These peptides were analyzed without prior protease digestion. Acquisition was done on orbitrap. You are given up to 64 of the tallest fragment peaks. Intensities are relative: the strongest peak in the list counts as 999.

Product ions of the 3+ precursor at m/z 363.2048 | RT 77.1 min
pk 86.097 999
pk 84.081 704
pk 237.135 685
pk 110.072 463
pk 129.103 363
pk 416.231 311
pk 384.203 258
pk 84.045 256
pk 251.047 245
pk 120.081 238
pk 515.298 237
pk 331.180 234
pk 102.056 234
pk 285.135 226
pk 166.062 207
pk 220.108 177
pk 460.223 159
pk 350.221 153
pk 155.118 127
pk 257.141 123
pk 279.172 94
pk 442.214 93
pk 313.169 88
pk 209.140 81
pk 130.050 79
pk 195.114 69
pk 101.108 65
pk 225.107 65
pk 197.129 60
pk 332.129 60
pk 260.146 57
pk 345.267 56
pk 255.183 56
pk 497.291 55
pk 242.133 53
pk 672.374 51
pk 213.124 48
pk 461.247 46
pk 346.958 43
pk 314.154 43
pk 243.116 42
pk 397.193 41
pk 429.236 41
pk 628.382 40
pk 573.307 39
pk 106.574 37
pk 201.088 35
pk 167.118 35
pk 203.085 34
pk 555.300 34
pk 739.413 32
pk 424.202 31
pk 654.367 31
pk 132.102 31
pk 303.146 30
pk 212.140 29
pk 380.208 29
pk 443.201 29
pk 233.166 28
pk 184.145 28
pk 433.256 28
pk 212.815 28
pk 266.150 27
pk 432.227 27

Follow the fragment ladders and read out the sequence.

The precursor at m/z 363.2048 with charge 3+ has a neutral mass of 1086.593 Da.

Take water plus a proton (19.018) as the start and read the y series from the C-terminus:
y1 132.102: +113.084 = L/I
y2 279.172: +147.070 = F
y3 416.231: +137.059 = H
y4 515.298: +99.067 = V
y5 628.382: +113.084 = L/I
Subtracting the last y ion from MH+: 459.22 = a gap of unknown composition

Start at 1.007 (a proton) and follow the b series from the N-terminus:
b2 260.146: +259.139 = maybe K + M; order not shown
b3 331.180: +71.034 = A
b4 460.223: +129.043 = E
b5 573.307: +113.084 = L/I
b6 672.374: +99.067 = V
Subtract the last b ion from the whole peptide (MH+, less water): 397.22 = a gap of unknown composition

Result: <gap 259.139>AELVHFL, incomplete where a mass is shown. Any L could be I.

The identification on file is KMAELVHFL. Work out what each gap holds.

259.139 = KM (calculated 259.135)
The peptide's calculated mass is 1086.590 Da.

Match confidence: confident
Labelled peaks:
132.102 → y1
279.172 → y2
416.231 → y3
515.298 → y4
628.382 → y5
260.146 → b2
331.180 → b3
460.223 → b4
573.307 → b5
672.374 → b6
497.291 → y4-18
739.413 → y6-18
242.133 → b2-18
243.116 → b2-17
313.169 → b3-18
314.154 → b3-17
442.214 → b4-18
443.201 → b4-17
555.300 → b5-18
654.367 → b6-18
101.108 → a1
432.227 → a4
201.088 → internal AE
203.085 → internal MA
209.140 → internal VH-28
237.135 → internal VH
257.141 → internal HF-28
285.135 → internal HF
332.129 → internal MAE
350.221 → internal LVH
384.203 → internal VHF
84.045 → E-18 immonium
84.081 → K-17 immonium
86.097 → L/I immonium
102.056 → E immonium
110.072 → H immonium
120.081 → F immonium